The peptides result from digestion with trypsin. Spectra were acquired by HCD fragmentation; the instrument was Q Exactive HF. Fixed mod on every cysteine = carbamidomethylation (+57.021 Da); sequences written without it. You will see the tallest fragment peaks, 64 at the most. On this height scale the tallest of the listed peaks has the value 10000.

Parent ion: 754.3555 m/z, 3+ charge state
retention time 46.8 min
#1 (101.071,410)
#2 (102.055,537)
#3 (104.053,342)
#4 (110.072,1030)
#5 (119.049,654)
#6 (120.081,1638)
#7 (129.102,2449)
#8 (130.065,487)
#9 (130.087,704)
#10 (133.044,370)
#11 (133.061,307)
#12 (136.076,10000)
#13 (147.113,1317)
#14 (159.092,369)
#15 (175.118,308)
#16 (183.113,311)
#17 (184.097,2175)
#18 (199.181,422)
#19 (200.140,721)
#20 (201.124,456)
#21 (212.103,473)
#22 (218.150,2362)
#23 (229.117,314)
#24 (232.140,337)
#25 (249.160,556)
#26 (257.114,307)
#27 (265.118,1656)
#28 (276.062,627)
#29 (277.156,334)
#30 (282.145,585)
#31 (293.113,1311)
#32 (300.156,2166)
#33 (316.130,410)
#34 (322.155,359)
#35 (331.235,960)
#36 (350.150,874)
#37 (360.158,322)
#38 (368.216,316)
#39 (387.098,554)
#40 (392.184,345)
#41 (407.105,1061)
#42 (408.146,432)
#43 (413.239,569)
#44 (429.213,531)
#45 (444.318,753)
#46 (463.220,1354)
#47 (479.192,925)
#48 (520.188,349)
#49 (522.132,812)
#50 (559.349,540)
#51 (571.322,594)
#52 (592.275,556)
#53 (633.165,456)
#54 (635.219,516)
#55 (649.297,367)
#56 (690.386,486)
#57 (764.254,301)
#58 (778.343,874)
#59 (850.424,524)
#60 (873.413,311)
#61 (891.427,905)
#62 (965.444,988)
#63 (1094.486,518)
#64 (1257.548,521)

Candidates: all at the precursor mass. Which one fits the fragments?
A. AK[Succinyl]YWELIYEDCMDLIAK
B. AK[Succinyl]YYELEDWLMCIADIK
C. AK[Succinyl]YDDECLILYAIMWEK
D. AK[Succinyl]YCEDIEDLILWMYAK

Candidate A: AK[Succinyl]YWELIYEDCMDLIAK. b and y ions matched to peaks: 15 for A, 5 for B, 4 for C and 4 for D.

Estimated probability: 0.99
Peak identities:
102.055,imm(E)
104.053,imm(M)
129.102,y1-H2O
130.087,y1-NH3
133.044,imm(C(cam))
136.076,imm(Y)
147.113,y1
159.092,imm(W)
200.140,y2-H2O
201.124,y2-NH3
218.150,y2
229.117,int DL
249.160,int IY-CO
265.118,int YE-CO
277.156,int IY
282.145,b2-H2O
293.113,int YE
300.156,b2
316.130,int WE
322.155,int YW-CO
331.235,y3
350.150,int YW
360.158,int MDL
392.184,int K[Succinyl]Y
407.105,int DCM
413.239,int DLIA
429.213,int WEL
444.318,y4
463.220,b3
479.192,int YWE
520.188,int CMDL
522.132,int DCMD
559.349,y5
592.275,int YWEL
649.297,b4
690.386,y6
778.343,b5
850.424,y7
873.413,b6-H2O
891.427,b6
965.444,y8
1094.486,y9
1257.548,y10